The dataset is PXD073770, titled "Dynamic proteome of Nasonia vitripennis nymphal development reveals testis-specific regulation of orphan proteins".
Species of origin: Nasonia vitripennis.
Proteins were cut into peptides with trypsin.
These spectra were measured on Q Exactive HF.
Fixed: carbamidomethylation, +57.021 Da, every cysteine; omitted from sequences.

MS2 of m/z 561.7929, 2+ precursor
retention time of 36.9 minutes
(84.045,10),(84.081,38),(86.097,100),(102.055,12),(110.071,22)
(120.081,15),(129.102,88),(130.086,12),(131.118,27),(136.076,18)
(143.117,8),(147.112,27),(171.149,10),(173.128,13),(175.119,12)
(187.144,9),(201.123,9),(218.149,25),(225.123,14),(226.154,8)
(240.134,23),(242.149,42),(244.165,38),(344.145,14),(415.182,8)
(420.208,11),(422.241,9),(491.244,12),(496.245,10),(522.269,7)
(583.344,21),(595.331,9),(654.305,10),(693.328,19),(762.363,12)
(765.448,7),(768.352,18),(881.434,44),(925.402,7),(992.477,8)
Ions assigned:
ion	m/z
y1 +K	147.112
y4 +SGE	420.208
y5 +A	491.244
y6 +Y	654.305
y7 +N	768.352
y8 +L	881.434
b2 +LQ	242.149
y1-H2O	129.102
y1-NH3	130.086
y9-H2O^2	496.245
b2-NH3	225.123
imm E-H2O	84.045
imm K-NH3	84.081
imm L/I	86.097
imm E	102.055
imm Y	136.076
Ranking: {"LQLNYASGEK": 0.99}
Mods: none
Calculated monoisotopic mass: 1121.5717 Da
Intensity explained: 58%
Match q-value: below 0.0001
Taxon: Nasonia vitripennis
Measured neutral mass: 1121.571 Da
Order taken from the database: L1-Q2, S7-E9
Looks chimeric with: HVGDLGNVEADSDGVAK (3+, m/z 561.60): y2 218.149, b5 522.269, b7 693.328, y8 762.363, b10 992.477